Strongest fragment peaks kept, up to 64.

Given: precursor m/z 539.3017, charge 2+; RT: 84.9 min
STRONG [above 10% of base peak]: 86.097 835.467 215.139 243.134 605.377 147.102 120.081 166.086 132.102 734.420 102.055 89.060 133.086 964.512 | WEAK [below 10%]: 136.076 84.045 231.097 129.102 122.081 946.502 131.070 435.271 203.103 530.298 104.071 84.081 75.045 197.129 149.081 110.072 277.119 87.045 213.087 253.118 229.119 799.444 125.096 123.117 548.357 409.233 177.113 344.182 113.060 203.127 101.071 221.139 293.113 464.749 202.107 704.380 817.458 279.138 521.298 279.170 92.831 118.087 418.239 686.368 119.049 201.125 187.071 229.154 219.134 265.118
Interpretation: LETEGLRFL 99%
Intensity explained: 68%; Cleavages seen: 8 of 8; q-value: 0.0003; From protein: Selenoprotein S (SELENOS, Q9BQE4); Order not shown by the fragments: none
Peak assignments: 84.045: E-H2O immonium | 86.097: L/I immonium | 102.055: E immonium | 120.081: F immonium | 132.102: y1 | 187.071: internal EG | 203.103: internal ET-CO | 213.087: internal ET-H2O | 215.139: a2 | 231.097: internal ET | 243.134: b2 | 279.170: y2 | 344.182: b3 | 409.233: y7-H2O 2+ | 418.239: y7 2+ | 435.271: y3 | 464.749: b8-H2O 2+ | 530.298: prec-H2O 2+ | 548.357: y4 | 605.377: y5 | 734.420: y6 | 817.458: y7-H2O | 835.467: y7 | 946.502: b8 | 964.512: y8

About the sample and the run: The sample was taken from Homo sapiens. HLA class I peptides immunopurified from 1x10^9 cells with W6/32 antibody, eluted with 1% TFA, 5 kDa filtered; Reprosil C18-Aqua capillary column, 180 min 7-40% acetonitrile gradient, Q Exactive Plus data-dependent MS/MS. Recorded for this sample: strain: HMy2.C1R transfected with HLA-B*40:02; material: B lymphoblastoid cells; extract: HLA class I-bound peptides (W6/32 immunoaffinity, acid elution). Protease digestion: not performed. Fragmentation = HCD.